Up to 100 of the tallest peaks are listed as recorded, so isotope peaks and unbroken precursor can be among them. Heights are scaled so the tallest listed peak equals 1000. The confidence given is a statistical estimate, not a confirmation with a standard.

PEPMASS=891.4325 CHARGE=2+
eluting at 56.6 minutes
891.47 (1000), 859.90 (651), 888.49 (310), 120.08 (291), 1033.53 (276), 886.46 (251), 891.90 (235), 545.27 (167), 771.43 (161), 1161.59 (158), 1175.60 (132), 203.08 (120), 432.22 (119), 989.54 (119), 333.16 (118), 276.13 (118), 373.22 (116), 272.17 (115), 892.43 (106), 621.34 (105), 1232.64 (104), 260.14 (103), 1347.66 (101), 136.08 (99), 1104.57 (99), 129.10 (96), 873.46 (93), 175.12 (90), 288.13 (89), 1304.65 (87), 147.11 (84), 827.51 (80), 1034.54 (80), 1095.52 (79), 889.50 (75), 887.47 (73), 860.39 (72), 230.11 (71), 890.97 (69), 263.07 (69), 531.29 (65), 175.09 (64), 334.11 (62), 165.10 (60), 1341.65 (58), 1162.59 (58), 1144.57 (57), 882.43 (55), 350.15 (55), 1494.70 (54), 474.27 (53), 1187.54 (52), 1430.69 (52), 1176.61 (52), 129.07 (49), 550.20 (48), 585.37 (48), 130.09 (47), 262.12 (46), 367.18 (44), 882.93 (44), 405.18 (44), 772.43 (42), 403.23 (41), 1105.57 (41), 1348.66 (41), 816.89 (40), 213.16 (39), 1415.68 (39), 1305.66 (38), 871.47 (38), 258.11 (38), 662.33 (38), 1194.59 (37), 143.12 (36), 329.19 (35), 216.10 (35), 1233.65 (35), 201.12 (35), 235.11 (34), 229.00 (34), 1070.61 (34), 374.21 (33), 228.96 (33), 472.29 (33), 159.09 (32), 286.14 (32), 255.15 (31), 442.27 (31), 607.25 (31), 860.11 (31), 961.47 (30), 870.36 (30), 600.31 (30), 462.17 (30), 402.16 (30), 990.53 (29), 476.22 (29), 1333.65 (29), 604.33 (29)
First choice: MAFQEADTPGIFANAAK
How sure: very strong
Other candidates: none found
Monoisotopic mass: 1780.8454 Da; Backbone bonds with an ion: 11 of 16; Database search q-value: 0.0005; Precursor neutral mass: 1780.850 Da
Annotation: 120.08 immonium F, 129.10 y1-H2O, 130.09 y1-NH3, 147.11 y1, 175.09 a2, 201.12 y2-NH3, 203.08 b2, 333.16 internal FAN, 350.15 b3, 403.23 y4, 405.18 internal FQE, 474.27 y5, 476.22 internal AFQE, 600.31 internal PGIFAN, 607.25 b5, 621.34 y6, 871.47 y9-NH3, 882.43 precursor-H2O²⁺, 882.93 precursor-H2O²⁺ 13C, 888.49 y9, 889.50 y9 13C, 989.54 y10, 990.53 y10 13C, 1104.57 y11, 1105.57 y11 13C, 1175.60 y12, 1176.61 y12 13C, 1304.65 y13, 1305.66 y13 13C, 1415.68 y14-NH3

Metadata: Experimental condition: organism: Metallosphaera javensis and Candidatus Micrarchaeota ARM-1; material: whole cells; treatment: co-culture with symbiont ARM-1. Protease used: trypsin. Instrument: Orbitrap Exploris 480, HCD.